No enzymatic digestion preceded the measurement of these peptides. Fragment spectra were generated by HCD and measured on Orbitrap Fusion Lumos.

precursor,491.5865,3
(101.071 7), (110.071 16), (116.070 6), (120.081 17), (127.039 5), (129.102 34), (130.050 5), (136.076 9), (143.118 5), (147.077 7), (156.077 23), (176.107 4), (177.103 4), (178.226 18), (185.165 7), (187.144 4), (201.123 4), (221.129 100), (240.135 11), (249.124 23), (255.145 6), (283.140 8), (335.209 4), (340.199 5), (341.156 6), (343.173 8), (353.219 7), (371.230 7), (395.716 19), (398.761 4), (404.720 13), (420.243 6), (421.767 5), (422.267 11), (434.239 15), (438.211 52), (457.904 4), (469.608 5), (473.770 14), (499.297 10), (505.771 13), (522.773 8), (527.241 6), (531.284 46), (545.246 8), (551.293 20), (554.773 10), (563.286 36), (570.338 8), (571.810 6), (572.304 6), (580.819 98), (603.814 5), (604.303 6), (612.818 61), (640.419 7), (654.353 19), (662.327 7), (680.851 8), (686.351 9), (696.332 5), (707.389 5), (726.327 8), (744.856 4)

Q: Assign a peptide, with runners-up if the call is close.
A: TFVDRM(ox)HANLPR [firm]

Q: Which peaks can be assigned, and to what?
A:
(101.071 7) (unknown), (110.071 16) (Imm-H), (116.070 6) (unknown), (120.081 17) (Imm-F), (127.039 5) (unknown), (129.102 34) (unknown), (130.050 5) (unknown), (136.076 9) (unknown), (143.118 5) (unknown), (147.077 7) (unknown), (156.077 23) (unknown), (176.107 4) (unknown), (177.103 4) (unknown), (178.226 18) (unknown), (185.165 7) (unknown), (187.144 4) (unknown), (201.123 4) (unknown), (221.129 100) (a2), (240.135 11) (unknown), (249.124 23) (b2), (255.145 6) (y2-NH3), (283.140 8) (unknown), (335.209 4) (unknown), (340.199 5) (unknown), (341.156 6) (unknown), (343.173 8) (unknown), (353.219 7) (unknown), (371.230 7) (unknown), (395.716 19) (unknown), (398.761 4) (unknown), (404.720 13) (unknown), (420.243 6) (unknown), (421.767 5) (unknown), (422.267 11) (unknown), (434.239 15) (unknown), (438.211 52) (unknown), (457.904 4) (y11+++), (469.608 5) (unknown), (473.770 14) (y8-CH4SO++), (499.297 10) (y4), (505.771 13) (y8++), (522.773 8) (unknown), (527.241 6) (unknown), (531.284 46) (y9-CH4SO++), (545.246 8) (unknown), (551.293 20) (unknown), (554.773 10) (y9-NH3++), (563.286 36) (y9++), (570.338 8) (y5), (571.810 6) (unknown), (572.304 6) (unknown), (580.819 98) (y10-CH4SO++), (603.814 5) (y10-H2O++), (604.303 6) (y10-NH3++), (612.818 61) (y10++), (640.419 7) (unknown), (654.353 19) (y11-CH4SO++), (662.327 7) (unknown), (680.851 8) (unknown), (686.351 9) (y11++), (696.332 5) (unknown), (707.389 5) (y6), (726.327 8) (unknown), (744.856 4) (unknown)